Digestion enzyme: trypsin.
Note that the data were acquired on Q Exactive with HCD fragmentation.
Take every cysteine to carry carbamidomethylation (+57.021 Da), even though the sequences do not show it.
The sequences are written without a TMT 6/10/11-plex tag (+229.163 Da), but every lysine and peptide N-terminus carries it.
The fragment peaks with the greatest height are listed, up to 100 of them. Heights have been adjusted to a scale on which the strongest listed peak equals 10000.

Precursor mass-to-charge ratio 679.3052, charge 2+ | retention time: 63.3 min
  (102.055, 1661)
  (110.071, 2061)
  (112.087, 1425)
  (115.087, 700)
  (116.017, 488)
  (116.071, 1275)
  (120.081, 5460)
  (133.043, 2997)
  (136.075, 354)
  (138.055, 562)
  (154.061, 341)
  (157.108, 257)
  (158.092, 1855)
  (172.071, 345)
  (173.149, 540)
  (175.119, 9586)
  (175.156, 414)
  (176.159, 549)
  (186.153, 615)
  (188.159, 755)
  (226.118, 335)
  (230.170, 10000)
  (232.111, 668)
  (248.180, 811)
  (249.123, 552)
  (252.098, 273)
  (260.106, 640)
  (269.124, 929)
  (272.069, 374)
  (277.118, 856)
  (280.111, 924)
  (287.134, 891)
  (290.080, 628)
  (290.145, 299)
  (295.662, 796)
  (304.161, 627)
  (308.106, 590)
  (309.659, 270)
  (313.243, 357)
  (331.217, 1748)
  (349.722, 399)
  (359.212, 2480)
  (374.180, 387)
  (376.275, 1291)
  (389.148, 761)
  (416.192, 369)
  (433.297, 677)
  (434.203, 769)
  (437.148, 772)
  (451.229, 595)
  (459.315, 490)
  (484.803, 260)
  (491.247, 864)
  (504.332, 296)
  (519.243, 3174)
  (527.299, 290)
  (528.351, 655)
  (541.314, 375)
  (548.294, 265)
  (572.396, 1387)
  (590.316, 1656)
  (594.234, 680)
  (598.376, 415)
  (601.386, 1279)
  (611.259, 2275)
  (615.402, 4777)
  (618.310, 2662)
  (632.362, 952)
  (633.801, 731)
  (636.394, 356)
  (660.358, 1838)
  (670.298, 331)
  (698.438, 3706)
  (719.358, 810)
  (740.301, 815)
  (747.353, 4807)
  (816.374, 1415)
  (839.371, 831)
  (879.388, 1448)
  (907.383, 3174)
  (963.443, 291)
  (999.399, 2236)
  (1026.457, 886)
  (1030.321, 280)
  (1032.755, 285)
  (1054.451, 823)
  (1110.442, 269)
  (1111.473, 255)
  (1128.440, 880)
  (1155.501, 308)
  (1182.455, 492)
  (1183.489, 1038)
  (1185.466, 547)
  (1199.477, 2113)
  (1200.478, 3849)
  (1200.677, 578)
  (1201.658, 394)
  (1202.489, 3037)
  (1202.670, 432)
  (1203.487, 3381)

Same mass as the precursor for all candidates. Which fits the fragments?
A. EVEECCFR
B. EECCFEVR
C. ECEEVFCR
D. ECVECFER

Candidate D. Matched b and y ions: 4 for A, 4 for B, 6 for C and 14 for D.

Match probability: 99%
Identified fragments:
intact tag 230.170
y1+ 175.119
imm(F) 120.081
b4+ 747.353
b2+ 519.243
b5+ 907.383
imm(C(cam)) 133.043
b3+ 618.310
b1+ 359.212
y4+ 611.259
y7+ 999.399
y1-NH3+ 158.092
a1+ 331.217
imm(E) 102.055
a3+ 590.316
a5+ 879.388
imm(R-NH3) 112.087
b7+ 1183.489
y2-NH3+ 287.134
a6+ 1026.457
a2+ 491.247
y6+ 839.371
b6+ 1054.451
y5+ 740.301
a4+ 719.358
internal ECF 437.148
y3-NH3+ 434.203
internal CVE 389.148
y4-NH3+ 594.234
y2+ 304.161
y3+ 451.229
parent-H2O++ 670.298
a7+ 1155.501
y1-H2O+ 157.108